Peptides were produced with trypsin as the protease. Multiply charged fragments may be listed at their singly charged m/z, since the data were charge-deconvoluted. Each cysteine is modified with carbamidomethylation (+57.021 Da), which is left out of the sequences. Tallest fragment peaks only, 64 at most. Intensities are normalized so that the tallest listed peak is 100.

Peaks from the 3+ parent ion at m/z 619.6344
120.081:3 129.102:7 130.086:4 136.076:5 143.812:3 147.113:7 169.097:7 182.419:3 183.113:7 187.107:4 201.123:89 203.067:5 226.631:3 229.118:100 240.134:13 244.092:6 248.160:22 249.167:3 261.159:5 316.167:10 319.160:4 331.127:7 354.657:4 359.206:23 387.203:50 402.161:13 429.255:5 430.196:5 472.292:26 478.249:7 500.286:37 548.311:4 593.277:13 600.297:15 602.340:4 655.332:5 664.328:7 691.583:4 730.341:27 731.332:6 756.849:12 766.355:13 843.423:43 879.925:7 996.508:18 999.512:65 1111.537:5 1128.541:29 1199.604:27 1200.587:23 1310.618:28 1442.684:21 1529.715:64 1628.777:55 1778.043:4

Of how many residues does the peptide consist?
A total of 17 residues.

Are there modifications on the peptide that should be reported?
Yes (deamidation on N5).

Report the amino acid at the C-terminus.
K, that is, lysine.

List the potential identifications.
VEVSN[Deamidated]QAEGVLHDTETK
Chance of being right: 98%

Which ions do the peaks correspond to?
y1-H2O: 129.102
y1-NH3: 130.086
y1: 147.113
int. VS-H2O: 169.097
int. VS: 187.107
a2: 201.123
int. SN[Deamidated]: 203.067
b2: 229.118
int. N[Deamidated]Q: 244.092
y2: 248.160
int. SN[Deamidated]Q: 331.127
int. SN[Deamidated]QA: 402.161
int. VSN[Deamidated]Q: 430.196
y4: 478.249
y5: 593.277
y11++: 600.297
y12-H2O++: 655.332
y12++: 664.328
y6: 730.341
y14-NH3++: 756.849
y7: 843.423
y9: 999.512
y10-NH3: 1111.537
y10: 1128.541
y11: 1199.604
y12-NH3: 1310.618
y13: 1442.684
y14: 1529.715
y15: 1628.777

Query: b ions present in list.
b2.

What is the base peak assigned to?
m/z 229.118 represents b2, namely the first 2 residues (VE), charge 1+.

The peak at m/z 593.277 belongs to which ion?
The ion y5 gives the peak at m/z 593.277; it corresponds to the last 5 residues (DTETK), charge 1+.

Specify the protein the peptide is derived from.
Heat shock 70 kDa protein cognate 5 (LOC118278928, A0A5Q0TYX6, Spodoptera frugiperda), residues 586 to 602; number of other genes with the same peptide: 3.